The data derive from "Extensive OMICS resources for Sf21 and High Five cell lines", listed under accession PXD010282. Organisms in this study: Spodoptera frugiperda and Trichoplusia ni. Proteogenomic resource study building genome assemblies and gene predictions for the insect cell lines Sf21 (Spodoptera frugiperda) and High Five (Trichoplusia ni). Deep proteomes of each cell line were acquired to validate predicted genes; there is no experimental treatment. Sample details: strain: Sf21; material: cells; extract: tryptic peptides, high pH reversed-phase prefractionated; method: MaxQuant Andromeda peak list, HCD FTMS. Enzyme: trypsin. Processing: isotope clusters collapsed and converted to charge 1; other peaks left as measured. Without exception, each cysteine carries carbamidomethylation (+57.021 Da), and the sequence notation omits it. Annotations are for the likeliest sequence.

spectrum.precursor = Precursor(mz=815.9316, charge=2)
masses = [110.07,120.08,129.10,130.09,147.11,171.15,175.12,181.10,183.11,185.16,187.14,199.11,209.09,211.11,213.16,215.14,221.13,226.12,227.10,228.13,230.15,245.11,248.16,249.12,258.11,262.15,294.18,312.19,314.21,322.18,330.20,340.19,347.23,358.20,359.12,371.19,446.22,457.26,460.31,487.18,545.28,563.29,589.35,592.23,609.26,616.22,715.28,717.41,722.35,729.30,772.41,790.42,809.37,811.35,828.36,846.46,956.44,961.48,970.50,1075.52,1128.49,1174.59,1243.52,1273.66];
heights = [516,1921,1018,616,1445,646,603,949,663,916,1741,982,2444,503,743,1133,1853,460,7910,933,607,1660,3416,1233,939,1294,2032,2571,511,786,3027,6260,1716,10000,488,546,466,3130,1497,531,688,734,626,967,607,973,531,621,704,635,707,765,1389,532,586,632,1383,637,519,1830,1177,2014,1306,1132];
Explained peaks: [(147.11, "y1 +K"), (248.16, "y2 +T"), (347.23, "y3 +V"), (460.31, "y4 +L"), (589.35, "y5 +E"), (717.41, "y6 +Q"), (846.46, "y7 +E"), (961.48, "y8 +D"), (1075.52, "y9 +N"), (1174.59, "y10 +V"), (1273.66, "y11 +V"), (245.11, "b2 +[+42.0106]-TT"), (358.20, "b3 +I"), (457.26, "b4 +V"), (129.10, "y1-H2O"), (130.09, "y1-NH3"), (230.15, "y2-H2O"), (227.10, "b2-H2O"), (340.19, "b3-H2O"), (330.20, "a3"), (185.16, "internal IV-CO"), (187.14, "internal TI-CO"), (213.16, "internal IV"), (215.14, "internal TI"), (258.11, "internal EQ"), (314.21, "internal TIV"), (359.12, "internal NDE"), (371.19, "internal QEL"), (487.18, "internal NDEQ")]
Likeliest peptide: [+42.0106]-TTIVVNDEQELVTK 99%
Modified residues: acetylation on the N-terminus
Elemental formula: C70H119N17O27
Calculated monoisotopic mass: 1629.8461 Da
Mass error: +1.5 ppm
Bonds covered: 12 of 13
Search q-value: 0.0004
Species: Spodoptera frugiperda